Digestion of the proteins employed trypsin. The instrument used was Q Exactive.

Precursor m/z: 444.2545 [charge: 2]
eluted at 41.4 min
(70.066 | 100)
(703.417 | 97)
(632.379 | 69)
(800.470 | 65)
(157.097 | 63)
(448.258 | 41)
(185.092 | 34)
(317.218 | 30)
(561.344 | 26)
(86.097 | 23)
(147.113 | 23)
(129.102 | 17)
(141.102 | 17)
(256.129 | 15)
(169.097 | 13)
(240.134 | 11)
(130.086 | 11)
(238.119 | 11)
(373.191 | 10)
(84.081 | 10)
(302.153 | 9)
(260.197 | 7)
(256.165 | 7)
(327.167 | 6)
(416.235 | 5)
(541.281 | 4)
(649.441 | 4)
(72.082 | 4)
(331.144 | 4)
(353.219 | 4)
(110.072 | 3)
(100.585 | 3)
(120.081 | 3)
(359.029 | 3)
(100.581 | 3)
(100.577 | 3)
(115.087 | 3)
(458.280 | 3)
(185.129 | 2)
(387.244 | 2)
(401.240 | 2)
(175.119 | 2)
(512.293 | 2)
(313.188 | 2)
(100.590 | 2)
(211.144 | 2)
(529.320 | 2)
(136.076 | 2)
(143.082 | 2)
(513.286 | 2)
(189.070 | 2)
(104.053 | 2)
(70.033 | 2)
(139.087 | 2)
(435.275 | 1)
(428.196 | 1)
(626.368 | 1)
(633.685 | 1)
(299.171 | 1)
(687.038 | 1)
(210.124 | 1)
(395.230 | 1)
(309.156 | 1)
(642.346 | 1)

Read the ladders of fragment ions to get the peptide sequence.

The precursor sits at m/z 444.2545 with charge 2+, so the neutral mass is 886.494 Da.

y ladder, read from the C-terminal end, beginning with water plus a proton (19.018):
y1 147.113: +128.095 = K
y2 260.197: +113.084 = L/I
y3 317.218: +57.021 = G
y4 448.258: +131.040 = M
y5 561.344: +113.086 = L/I
y6 632.379: +71.035 = A
y7 703.417: +71.038 = A
y8 800.470: +97.053 = P
Gap between the last y ion and the whole peptide (MH+): 87.03 = S

b ladder, starting at 1.007 for a proton, read from the N-terminus:
b2 185.092: +184.085 = a gap that could be P + S
b3 256.129: +71.037 = A
b4 327.167: +71.038 = A

SPAAIMGLK is the matched peptide, and its calculated mass is 886.495 Da. Caveat: nothing in these steps tells L from I.

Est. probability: 99%
Marked peaks: 147.113 -> y1 | 260.197 -> y2 | 317.218 -> y3 | 448.258 -> y4 | 561.344 -> y5 | 632.379 -> y6 | 703.417 -> y7 | 800.470 -> y8 | 185.092 -> b2 | 256.129 -> b3 | 327.167 -> b4 | 129.102 -> y1-H2O | 130.086 -> y1-NH3 | 238.119 -> b3-H2O | 309.156 -> b4-H2O | 157.097 -> a2 | 299.171 -> a4 | 115.087 -> AA-CO internal | 141.102 -> PA-CO internal | 143.082 -> AA internal | 169.097 -> PA internal | 185.129 -> AI internal | 189.070 -> MG internal | 240.134 -> PAA internal | 256.165 -> AAI internal | 302.153 -> IMG internal | 353.219 -> PAAI internal | 373.191 -> AIMG internal | 541.281 -> PAAIMG internal | 70.066 -> P immonium | 84.081 -> K-NH3 immonium | 86.097 -> L/I immonium | 104.053 -> M immonium